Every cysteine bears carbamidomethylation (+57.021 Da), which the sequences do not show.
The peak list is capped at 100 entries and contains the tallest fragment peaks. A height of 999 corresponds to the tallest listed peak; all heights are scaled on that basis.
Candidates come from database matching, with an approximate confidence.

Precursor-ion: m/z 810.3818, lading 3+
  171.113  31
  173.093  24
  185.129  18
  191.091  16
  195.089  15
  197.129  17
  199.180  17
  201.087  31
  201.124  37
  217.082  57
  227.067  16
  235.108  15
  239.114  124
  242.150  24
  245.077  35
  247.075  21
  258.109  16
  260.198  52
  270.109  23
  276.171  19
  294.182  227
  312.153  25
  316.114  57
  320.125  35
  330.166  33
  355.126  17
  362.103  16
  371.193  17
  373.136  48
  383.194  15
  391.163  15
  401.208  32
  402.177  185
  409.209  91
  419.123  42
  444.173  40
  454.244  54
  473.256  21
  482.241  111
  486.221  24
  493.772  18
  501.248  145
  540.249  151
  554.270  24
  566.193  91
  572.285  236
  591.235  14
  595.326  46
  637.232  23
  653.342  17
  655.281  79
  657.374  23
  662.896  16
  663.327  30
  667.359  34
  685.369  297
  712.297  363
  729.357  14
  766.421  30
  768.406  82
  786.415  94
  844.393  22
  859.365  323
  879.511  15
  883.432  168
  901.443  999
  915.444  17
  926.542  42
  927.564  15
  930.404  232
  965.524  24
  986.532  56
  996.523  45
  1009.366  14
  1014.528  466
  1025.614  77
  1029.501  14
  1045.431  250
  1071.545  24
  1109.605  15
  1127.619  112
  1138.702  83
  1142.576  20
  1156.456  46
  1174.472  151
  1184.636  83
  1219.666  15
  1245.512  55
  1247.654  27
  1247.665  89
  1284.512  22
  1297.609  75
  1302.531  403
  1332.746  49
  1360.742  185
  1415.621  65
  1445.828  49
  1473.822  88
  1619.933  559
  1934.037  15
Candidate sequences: {"THYVALTDILGAEDAFGDMDFK": "secure"}
PTMs: none; Chemical formula: C109H161N25O36S; Calculated mass: 2428.1257 Da; Mass error: -0.9 ppm; Share of listed intensity explained: 73%; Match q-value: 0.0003; Protein match: Polyribonucleotide nucleotidyltransferase (pnp, A0ABY3YWZ8); Precursor neutral mass: 2428.124 Da
Interpreted peaks: y(2) at 294.18, y(3) at 409.21, y(4) at 540.25, y(5) at 655.28, y(6) at 712.30, y(7) at 859.37, y(8) at 930.40, y(9) at 1045.43, y(10) at 1174.47, y(11) at 1245.51, y(12) at 1302.53, y(13) at 1415.62, b(2) at 239.11, b(3) at 402.18, b(4) at 501.25, b(5) at 572.29, b(6) at 685.37, b(7) at 786.42, b(8) at 901.44, b(9) at 1014.53, b(10) at 1127.62, b(11) at 1184.64, y(2)-H2O at 276.17, y(10)-H2O at 1156.46, y(12)-H2O at 1284.51, b(5)-H2O at 554.27, b(6)-H2O at 667.36, b(7)-H2O at 768.41, b(8)-H2O at 883.43, b(9)-H2O at 996.52, b(10)-H2O at 1109.61, a(6) at 657.37, a(9) at 986.53, internal-VA at 171.11, internal-AE-CO at 173.09, internal-AL at 185.13, internal-AE at 201.09, internal-TD at 217.08, internal-ED-H2O at 227.07, internal-LGA at 242.15, internal-ED at 245.08, internal-DM at 247.08, internal-GAE at 258.11, internal-LTD-H2O at 312.15, internal-AED at 316.11, internal-FGD at 320.13, internal-LTD at 330.17, internal-DMD at 362.10, internal-LGAE at 371.19, internal-GAED at 373.14, internal-DAFG at 391.16, internal-GDMD at 419.12

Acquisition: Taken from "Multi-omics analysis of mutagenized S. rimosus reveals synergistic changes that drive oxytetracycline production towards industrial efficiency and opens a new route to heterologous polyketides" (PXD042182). The material is from Streptomyces rimosus subsp. rimosus. Conditions of this sample: material: cells. Digestion was done with trypsin. Instrument = Q Exactive HF. Note that fragments of known charge are reported as if singly charged.